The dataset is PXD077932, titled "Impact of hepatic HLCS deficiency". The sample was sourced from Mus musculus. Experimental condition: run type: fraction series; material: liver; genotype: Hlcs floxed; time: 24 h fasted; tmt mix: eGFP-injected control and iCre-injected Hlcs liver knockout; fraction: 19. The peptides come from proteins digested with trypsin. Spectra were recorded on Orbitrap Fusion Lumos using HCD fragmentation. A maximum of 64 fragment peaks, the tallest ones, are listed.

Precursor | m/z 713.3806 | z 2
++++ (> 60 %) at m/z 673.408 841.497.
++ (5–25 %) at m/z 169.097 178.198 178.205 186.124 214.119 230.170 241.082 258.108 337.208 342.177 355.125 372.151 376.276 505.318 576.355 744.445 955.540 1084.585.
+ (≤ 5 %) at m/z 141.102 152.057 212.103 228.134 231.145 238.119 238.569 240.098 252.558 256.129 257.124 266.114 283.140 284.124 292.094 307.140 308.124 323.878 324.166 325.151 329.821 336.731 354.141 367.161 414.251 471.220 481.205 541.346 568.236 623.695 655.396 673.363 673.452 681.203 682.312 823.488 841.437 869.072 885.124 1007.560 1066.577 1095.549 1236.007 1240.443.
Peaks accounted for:
| m/z | ion |
|---|---|
| 673.408 | y4 |
| 841.497 | y6 |
| 186.124 | a2 |
| 376.276 | y1 |
| 744.445 | y5 |
| 505.318 | y2 |
| 258.108 | internal-QE |
| 342.177 | b3 |
| 955.540 | y7 |
| 230.170 | cleaved tag |
| 214.119 | b2 |
| 576.355 | y3 |
| 372.151 | internal-QEN |
| 169.097 | internal-PA |
| 1084.585 | y8 |
| 283.140 | internal-NPA |
| 471.220 | b4 |
| 354.141 | internal-QEN-H2O |
| 212.103 | internal-NP |
| 240.098 | internal-QE-H2O |
| 141.102 | internal-PA-CO |
| 325.151 | b3-NH3 |
| 655.396 | y4-H2O |
| 1066.577 | y8-H2O |
| 228.134 | internal-VQ |
| 568.236 | b5-NH3 |
| 823.488 | y6-H2O |
| 682.312 | b6 |
| 324.166 | b3-H2O |
Best match: NVQENPAPAEK[TMT6plex]
Confidence in the match: firm
Modified residues: a TMT 6/10/11-plex tag on K11
Formula: C58[13C]4H101N16[15N]O21
Calculated monoisotopic mass: 1424.7462 Da
Error: +0.3 ppm
Explained intensity: 75%
Cleavages seen: 9 of 10
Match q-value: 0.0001
Protein: Zinc phosphodiesterase ELAC protein 2 (Elac2, Q80Y81)
Residues whose order the peaks leave open: N1-V2